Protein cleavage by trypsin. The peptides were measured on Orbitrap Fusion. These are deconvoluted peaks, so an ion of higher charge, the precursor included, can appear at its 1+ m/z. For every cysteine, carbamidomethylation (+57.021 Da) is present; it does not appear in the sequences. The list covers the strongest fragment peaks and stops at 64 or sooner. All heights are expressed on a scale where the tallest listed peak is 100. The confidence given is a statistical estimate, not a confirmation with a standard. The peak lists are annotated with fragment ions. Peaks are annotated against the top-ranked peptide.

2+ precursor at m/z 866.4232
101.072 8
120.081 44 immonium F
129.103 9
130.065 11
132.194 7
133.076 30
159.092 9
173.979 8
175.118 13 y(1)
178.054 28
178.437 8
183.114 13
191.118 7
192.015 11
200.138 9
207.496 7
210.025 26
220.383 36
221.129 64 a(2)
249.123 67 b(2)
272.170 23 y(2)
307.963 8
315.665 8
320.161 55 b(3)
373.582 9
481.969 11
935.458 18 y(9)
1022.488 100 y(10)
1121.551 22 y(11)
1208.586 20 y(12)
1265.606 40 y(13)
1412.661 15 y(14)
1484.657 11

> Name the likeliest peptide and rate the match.
TFAFGSVSSTSGSLMPR (confidence 99%)

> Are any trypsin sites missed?
Count: 0.

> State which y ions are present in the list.
y1, y2, y9, y10, y11, y12, y13 and y14.

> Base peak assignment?
m/z 1022.488 corresponds to y(10), i.e. the last 10 residues (SSTSGSLMPR), charge 1+.

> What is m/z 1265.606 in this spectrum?
Ion: y(13). m/z: 1265.606. Corresponds to the last 13 residues (GSVSSTSGSLMPR), charge 1+.